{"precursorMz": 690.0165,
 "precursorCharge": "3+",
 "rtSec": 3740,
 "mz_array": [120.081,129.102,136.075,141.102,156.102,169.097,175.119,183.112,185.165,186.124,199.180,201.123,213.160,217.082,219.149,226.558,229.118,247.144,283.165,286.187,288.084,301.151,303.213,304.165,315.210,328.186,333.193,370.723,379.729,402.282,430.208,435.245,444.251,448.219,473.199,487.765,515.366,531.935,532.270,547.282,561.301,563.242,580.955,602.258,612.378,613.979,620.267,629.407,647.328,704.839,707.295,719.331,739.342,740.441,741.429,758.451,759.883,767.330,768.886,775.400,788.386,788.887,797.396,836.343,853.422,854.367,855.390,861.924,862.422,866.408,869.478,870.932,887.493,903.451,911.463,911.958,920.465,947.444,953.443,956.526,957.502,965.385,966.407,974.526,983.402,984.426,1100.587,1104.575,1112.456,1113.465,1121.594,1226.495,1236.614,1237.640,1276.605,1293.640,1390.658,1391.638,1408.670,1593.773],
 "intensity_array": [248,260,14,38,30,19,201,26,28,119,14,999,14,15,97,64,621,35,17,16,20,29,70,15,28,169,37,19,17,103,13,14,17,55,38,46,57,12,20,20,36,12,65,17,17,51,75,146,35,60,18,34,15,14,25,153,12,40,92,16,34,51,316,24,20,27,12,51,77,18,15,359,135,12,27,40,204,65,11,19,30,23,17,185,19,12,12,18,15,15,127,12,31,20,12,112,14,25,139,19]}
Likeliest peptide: DIVFGKDGDFSEENLVKR - 99%
Elemental formula: C91H142N24O31 | Monoisotopic mass: 2067.0273 Da | Mass error: +0.2 ppm | Share of listed intensity explained: 84% | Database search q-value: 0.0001 | Protein: Methionine--tRNA ligase (metG, H9UC66) | Taxon: Fervidobacterium pennivorans | Order taken from the database: D1-I2
Marked peaks:
175.119,y1
303.213,y2
402.282,y3
515.366,y4
629.407,y5
315.210,y5^2
758.451,y6
379.729,y6^2
887.493,y7
444.251,y7^2
974.526,y8
487.765,y8^2
1121.594,y9
561.301,y9^2
1236.614,y10
1293.640,y11
647.328,y11^2
1408.670,y12
704.839,y12^2
768.886,y13^2
1593.773,y14
797.396,y14^2
870.932,y15^2
580.955,y15^3
920.465,y16^2
613.979,y16^3
229.118,b2
328.186,b3
775.400,b7
947.444,b9
286.187,y2-NH3
612.378,y5-NH3
740.441,y6-H2O
741.429,y6-NH3
370.723,y6-H2O^2
869.478,y7-H2O
435.245,y7-H2O^2
957.502,y8-NH3
1104.575,y9-NH3
1276.605,y11-NH3
1390.658,y12-H2O
1391.638,y12-NH3
759.883,y13-H2O^2
788.386,y14-H2O^2
788.887,y14-NH3^2
861.924,y15-H2O^2
862.422,y15-NH3^2
911.463,y16-H2O^2
911.958,y16-NH3^2
201.123,a2
185.165,internal-IV-CO
186.124,internal-GK
213.160,internal-IV
217.082,internal-SE
219.149,internal-VF-CO
247.144,internal-VF
288.084,internal-DGD
301.151,internal-GKD
304.165,internal-VFG
333.193,internal-FGK
448.219,internal-FGKD
120.081,imm. F

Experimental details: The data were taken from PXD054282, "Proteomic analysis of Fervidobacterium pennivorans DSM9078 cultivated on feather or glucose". Source organism: Fervidobacterium pennivorans DSM 9078. The peptides result from digestion with trypsin. The mass spectrometer was Orbitrap Exploris 480.